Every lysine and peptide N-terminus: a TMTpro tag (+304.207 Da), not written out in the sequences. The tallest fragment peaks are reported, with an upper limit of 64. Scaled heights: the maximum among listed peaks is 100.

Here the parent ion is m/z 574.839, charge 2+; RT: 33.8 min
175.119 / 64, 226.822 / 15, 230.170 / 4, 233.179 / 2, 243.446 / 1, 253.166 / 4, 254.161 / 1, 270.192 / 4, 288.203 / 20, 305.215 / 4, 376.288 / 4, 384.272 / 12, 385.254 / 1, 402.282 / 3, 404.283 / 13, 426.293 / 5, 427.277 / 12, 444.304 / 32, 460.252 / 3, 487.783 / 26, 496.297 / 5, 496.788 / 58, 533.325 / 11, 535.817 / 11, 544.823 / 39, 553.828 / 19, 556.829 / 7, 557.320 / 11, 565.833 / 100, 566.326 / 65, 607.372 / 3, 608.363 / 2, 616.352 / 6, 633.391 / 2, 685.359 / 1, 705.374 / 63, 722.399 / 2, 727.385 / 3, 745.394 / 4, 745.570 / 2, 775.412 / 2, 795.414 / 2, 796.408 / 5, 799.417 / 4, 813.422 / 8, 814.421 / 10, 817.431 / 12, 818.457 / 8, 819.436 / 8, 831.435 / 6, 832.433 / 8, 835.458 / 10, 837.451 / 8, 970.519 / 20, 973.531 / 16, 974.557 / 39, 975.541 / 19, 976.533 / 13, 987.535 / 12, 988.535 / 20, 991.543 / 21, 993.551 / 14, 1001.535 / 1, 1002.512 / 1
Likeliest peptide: VEGDLRR (confidence 80%)
Ions assigned:
175.12: y1
270.19: LR internal
305.22: intact tag
376.29: a1
404.28: b1
426.29: y3-H2O
427.28: y3-NH3
444.30: y3
487.78: b6^2+
533.33: b2
565.83: p-H2O^2+
566.33: p-NH3^2+
616.35: y5
705.37: b4
727.39: y6-H2O
745.39: y6
818.46: b5
974.56: b6

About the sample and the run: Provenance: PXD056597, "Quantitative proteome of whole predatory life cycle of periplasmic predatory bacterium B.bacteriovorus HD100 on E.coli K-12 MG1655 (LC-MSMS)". The specimen is from Bdellovibrio bacteriovorus HD100. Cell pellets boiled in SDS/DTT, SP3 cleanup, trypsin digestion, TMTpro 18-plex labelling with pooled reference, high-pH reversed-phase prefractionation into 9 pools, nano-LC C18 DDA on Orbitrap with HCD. The sample: strain: HD100 and K-12 MG1655; material: cell pellet; genotype: wild type; medium: Ca/HEPES buffer. Cleaved with trypsin. The mass spectrometer was Orbitrap Fusion Lumos.